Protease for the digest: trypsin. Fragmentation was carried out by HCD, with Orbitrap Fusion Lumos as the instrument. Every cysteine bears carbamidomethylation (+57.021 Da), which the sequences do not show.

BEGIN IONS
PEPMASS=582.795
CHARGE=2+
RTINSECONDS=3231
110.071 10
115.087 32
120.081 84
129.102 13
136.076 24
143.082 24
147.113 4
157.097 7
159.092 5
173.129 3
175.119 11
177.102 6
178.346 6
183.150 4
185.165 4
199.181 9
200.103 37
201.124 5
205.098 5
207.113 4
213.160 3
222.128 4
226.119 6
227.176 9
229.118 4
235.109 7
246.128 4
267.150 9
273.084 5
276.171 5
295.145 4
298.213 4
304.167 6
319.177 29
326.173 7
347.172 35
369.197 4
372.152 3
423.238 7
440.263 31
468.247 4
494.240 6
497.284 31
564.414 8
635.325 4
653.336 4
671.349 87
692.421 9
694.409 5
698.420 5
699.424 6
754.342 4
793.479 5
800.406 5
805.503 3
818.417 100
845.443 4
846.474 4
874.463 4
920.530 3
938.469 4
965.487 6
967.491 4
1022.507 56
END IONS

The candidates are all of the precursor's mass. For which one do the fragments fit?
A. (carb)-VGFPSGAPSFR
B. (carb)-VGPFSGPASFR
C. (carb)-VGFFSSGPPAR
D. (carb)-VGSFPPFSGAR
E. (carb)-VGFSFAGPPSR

C, which is (carb)-VGFFSSGPPAR. The counts of b and y ions that match are 7 for A, 5 for B, 11 for C, 5 for D and 7 for E.

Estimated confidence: probable, 90%
Peak labels:
| m/z | ion |
|---|---|
| 175.119 | y1 |
| 440.263 | y4 |
| 497.284 | y5 |
| 671.349 | y7 |
| 818.417 | y8 |
| 965.487 | y9 |
| 1022.507 | y10 |
| 143.082 | b1 |
| 200.103 | b2 |
| 347.172 | b3 |
| 494.240 | b4 |
| 423.238 | y4-NH3 |
| 653.336 | y7-H2O |
| 800.406 | y8-H2O |
| 115.087 | a1 |
| 319.177 | a3 |
| 177.102 | GF-CO internal |
| 205.098 | GF internal |
| 207.113 | FS-CO internal |
| 235.109 | FS internal |
| 267.150 | FF-CO internal |
| 295.145 | FF internal |
| 120.081 | immonium F |